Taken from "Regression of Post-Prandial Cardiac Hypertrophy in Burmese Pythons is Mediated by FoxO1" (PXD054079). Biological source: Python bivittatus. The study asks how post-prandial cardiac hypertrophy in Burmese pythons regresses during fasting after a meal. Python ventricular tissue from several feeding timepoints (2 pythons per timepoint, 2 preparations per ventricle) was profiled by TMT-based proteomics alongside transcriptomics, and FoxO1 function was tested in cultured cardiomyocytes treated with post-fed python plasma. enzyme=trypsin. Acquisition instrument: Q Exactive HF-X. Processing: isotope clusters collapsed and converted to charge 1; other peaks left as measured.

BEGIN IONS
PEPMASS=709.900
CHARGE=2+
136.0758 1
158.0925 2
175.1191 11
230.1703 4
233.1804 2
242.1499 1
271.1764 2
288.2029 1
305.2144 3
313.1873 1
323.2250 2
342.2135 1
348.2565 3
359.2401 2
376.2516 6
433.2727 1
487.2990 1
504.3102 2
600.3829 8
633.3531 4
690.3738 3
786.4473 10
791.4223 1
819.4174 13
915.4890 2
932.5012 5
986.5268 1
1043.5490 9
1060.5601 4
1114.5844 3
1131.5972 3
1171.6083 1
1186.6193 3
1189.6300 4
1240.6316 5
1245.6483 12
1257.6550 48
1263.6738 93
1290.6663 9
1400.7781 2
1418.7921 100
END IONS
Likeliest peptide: (+304.21)-AGAEGELQALR
Estimated confidence: 99%
Lower-ranked matches: none in contention
PTMs: a TMTpro tag on the N-terminus
Explained intensity: 51%
Bond coverage: 10 of 10
Protein: Plectin isoform X1 (LOC103048428, A0A9F3QTW4)
Location: 1469-1479
Organism: Python bivittatus
Neutral mass: 1417.785 Da
Stretches of unproven order: none
Fragment assignments: {"158.09": "y1-NH3", "175.12": "y1", "271.18": "y2-NH3", "288.20": "y2", "305.21": "intact tag", "313.19": "LQA internal", "342.21": "y3-NH3", "348.26": "a1", "359.24": "y3", "376.25": "b1", "433.27": "b2", "487.30": "y4", "504.31": "b3", "600.38": "y5", "633.35": "b4", "690.37": "b5", "786.45": "y7", "791.42": "a6", "819.42": "b6", "915.49": "y8", "932.50": "b7", "986.53": "y9", "1043.55": "y10", "1060.56": "b8", "1131.60": "b9", "1418.79": "prec"}